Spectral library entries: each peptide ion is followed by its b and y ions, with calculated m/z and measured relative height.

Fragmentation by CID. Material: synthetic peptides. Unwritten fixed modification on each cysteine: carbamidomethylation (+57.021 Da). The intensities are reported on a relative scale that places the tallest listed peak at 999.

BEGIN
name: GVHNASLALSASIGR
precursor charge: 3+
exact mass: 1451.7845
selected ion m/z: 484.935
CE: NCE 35
m/z;intensidad;asignación
232.140;90;y2
295.666;40;y6++
340.180;20;b7++
345.224;140;y3
352.208;100;y7++
375.698;100;b8++
387.727;20;y8++
432.257;999;y4
444.269;20;y9++
475.756;280;b10++
479.236;30;b5
503.294;310;y5
511.275;160;b11++
554.791;220;b12++
566.268;20;b6
590.326;370;y6
611.333;100;b13++
639.844;50;b14++
679.352;50;b7
703.410;60;y7
750.389;150;b8
774.447;10;y8
863.473;40;b9
END

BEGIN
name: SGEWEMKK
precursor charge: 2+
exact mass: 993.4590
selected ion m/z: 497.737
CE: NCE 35
m/z;intensidad;asignación
145.061;50;b2
147.113;80;y1
268.149;20;y4++
274.103;170;b3
275.208;120;y2
361.189;60;y5++
406.248;350;y3
424.684;60;b7++
425.710;220;y6++
454.221;390;y7++
460.183;120;b4
535.291;310;y4
589.225;200;b5
720.266;200;b6
721.370;999;y5
848.361;120;b7
850.413;140;y6
907.434;40;y7
END

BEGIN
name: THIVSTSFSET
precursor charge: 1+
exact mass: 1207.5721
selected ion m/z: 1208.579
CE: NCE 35
m/z;intensidad;asignación
352.198;90;b3
451.266;220;b4
483.209;20;y4
538.298;110;b5
639.346;160;b6
671.288;10;y6
726.378;150;b7
758.320;40;y7
857.389;70;y8
873.446;450;b8
960.479;400;b9
970.473;70;y9
1089.521;999;b10
1107.532;80;y10
END

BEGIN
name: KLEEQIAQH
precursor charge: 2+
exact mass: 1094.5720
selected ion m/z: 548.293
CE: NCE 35
m/z;intensidad;asignación
156.077;131;y1
242.186;82;b2
284.135;82;y2
355.172;344;y3
371.229;98;b3
406.729;33;b7++
468.257;197;y4
484.246;65;y8++
500.271;147;b4
596.315;131;y5
628.330;82;b5
725.358;229;y6
741.414;344;b6
812.451;311;b7
854.400;459;y7
940.510;999;b8
967.484;524;y8
END

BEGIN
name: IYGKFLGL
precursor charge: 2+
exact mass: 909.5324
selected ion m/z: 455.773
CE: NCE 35
m/z;intensidad;asignación
189.123;20;y2
277.155;290;b2
390.226;20;b7++
399.231;20;y7++
577.371;10;y5
634.392;999;y6
722.424;40;b6
779.445;30;b7
797.456;160;y7
END

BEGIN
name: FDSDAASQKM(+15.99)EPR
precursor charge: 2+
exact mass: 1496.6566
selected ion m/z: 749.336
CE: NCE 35
m/z;intensidad;asignación
263.103;35;b2
272.172;386;y2
350.135;35;b3
401.214;70;y3
446.221;35;y7++
465.162;53;b4
481.740;35;y8++
517.258;368;y9++
536.199;70;b5
548.250;175;y4
549.232;35;b10++
574.772;53;y10++
607.236;53;b6
618.288;999;y11++
676.345;298;y5
804.403;140;y6
822.326;53;b8
891.435;386;y7
950.421;35;b9
962.472;263;y8
1033.510;123;y9
1097.457;35;b10
1226.499;350;b11
END

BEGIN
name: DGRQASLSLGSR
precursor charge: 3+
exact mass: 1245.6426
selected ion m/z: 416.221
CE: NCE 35
m/z;intensidad;asignación
173.056;40;b2
175.119;20;y1
216.632;70;y4++
260.148;130;y5++
262.151;50;y2
264.630;10;b5++
308.146;60;b6++
316.690;60;y6++
319.172;999;y3
360.206;10;y7++
364.688;280;b7++
408.204;210;b8++
432.257;250;y4
464.746;659;b9++
493.257;100;b10++
519.289;390;y5
528.253;40;b5
536.773;10;b11++
537.804;20;y10++
615.284;60;b6
632.373;50;y6
728.369;90;b7
815.401;50;b8
END

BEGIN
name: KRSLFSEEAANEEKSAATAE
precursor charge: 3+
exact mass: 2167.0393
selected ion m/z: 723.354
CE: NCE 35
m/z;intensidad;asignación
219.098;55;y2
320.145;69;y3
391.182;28;y4
424.735;42;b7++
485.319;14;b4
489.256;83;b8++
525.241;153;y10++
549.251;14;y6
560.293;208;b10++
560.759;125;y11++
596.278;28;y12++
617.315;222;b11++
632.388;55;b5
660.799;28;y13++
677.346;97;y7
681.836;319;b12++
746.357;194;b13++
806.389;139;y8
810.405;139;b14++
842.371;14;y16++
848.462;42;b7
853.921;55;b15++
889.439;389;b16++
898.913;28;y17++
924.958;916;b17++
935.432;111;y9
975.482;999;b18++
977.505;69;b8
1011.000;763;b19++
1020.479;83;y19++
1048.542;42;b9
1049.475;139;y10
1119.579;42;b10
1120.512;83;y11
1191.549;14;y12
END

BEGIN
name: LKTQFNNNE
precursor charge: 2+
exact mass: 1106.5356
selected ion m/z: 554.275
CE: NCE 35
m/z;intensidad;asignación
242.186;428;b2
262.103;143;y2
343.234;114;b3
376.146;171;y3
423.727;57;b7++
471.293;714;b4
480.749;628;b8++
490.189;742;y4
497.733;57;y8++
618.361;571;b5
637.258;571;y5
732.404;228;b6
765.316;114;y6
846.447;228;b7
866.364;999;y7
960.490;342;b8
994.459;57;y8
END